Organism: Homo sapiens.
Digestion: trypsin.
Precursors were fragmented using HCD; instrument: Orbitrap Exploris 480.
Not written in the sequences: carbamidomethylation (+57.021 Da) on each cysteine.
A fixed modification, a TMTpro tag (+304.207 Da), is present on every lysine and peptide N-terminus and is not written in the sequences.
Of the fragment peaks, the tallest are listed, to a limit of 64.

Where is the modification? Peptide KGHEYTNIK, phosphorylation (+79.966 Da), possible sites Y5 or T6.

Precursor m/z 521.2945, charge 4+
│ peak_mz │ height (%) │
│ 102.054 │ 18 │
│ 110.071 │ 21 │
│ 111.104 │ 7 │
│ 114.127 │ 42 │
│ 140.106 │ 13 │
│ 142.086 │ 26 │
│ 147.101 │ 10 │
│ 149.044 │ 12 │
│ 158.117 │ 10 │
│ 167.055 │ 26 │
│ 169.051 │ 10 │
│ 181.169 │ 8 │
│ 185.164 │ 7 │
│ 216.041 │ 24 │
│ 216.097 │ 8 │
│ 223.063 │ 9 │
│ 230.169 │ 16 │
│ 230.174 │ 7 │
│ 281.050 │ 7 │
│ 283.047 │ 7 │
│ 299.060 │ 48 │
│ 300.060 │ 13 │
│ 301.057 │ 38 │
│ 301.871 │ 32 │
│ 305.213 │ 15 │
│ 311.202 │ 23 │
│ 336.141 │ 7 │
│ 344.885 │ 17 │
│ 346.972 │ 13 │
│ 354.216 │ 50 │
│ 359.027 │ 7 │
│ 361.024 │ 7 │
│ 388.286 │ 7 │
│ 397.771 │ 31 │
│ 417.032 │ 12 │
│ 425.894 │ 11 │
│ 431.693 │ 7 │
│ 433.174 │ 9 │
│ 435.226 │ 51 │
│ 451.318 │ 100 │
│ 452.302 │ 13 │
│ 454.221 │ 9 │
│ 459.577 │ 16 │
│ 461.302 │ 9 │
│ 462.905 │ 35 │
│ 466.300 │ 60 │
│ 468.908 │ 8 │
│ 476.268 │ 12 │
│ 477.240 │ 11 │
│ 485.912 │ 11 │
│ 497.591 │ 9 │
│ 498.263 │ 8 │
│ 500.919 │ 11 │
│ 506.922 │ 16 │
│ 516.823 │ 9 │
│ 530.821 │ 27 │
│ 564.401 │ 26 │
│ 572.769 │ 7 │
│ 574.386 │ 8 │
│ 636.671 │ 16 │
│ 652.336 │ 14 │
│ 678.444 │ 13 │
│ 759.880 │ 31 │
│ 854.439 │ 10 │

The ions b5+++ at 435.226 and b5++ at 652.336 fit Y5 and not T6. Y5 bears the modification, and the peptide is KGHEY[Phospho]TNIK.

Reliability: 99%
Assignments: imm(E) 102.054 | imm(H) 110.071 | imm(Y(ph)) 216.041 | int. TN 216.097 | cleaved tag 305.213 | b3+++ 311.202 | b4+++ 354.216 | b2++ 397.771 | b5+++ 435.226 | y1 451.318 | b3++ 466.300 | b6+++ 468.908 | b7+++ 506.922 | b4++ 530.821 | y2 564.401 | b5++ 652.336 | y3 678.444 | b7++ 759.880